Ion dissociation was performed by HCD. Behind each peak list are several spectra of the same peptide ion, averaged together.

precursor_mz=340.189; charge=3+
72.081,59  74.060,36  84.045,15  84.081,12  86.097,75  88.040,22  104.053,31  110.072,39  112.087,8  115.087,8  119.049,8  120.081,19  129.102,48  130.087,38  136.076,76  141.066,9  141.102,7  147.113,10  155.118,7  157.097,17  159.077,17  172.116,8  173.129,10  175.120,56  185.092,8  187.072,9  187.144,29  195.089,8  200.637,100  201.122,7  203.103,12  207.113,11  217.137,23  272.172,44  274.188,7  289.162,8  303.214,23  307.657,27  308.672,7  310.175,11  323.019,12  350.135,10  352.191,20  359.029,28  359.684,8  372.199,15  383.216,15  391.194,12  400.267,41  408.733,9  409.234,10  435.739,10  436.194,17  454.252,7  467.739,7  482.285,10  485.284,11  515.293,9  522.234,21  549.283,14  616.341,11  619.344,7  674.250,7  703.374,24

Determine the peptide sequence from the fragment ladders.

The uncharged mass of the precursor at m/z 340.189 (3+) is 1017.545 Da.

Stepping through the y ions from the C-terminus, beginning from water plus a proton (19.018):
y1 175.120: +156.102 = R
y2 303.214: +128.094 = K
y3 400.267: +97.053 = P
y4 515.293: +115.026 = D
y5 616.341: +101.048 = T
y6 703.374: +87.033 = S
Final y -> MH+: 315.18 = a gap that this step does not resolve

These singly charged ions give only part of the sequence: [gap 315.18]STDPKR.

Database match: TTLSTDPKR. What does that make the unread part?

315.18: TTL, 315.179 by calculation
Peptide mass: 1017.545 Da (calculated).

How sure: very strong, 99%
Assignments:
- 74.060: a1
- 84.081: Imm-K-NH3
- 86.097: Imm-L/I
- 88.040: Imm-D
- 112.087: Imm-R-NH3
- 175.120: y1
- 185.092: b2-H2O
- 200.637: y3 2+
- 203.103: b2
- 303.214: y2
- 308.672: y5 2+
- 352.191: y6 2+
- 400.267: y3
- 408.733: y7 2+
- 515.293: y4
- 616.341: y5
- 703.374: y6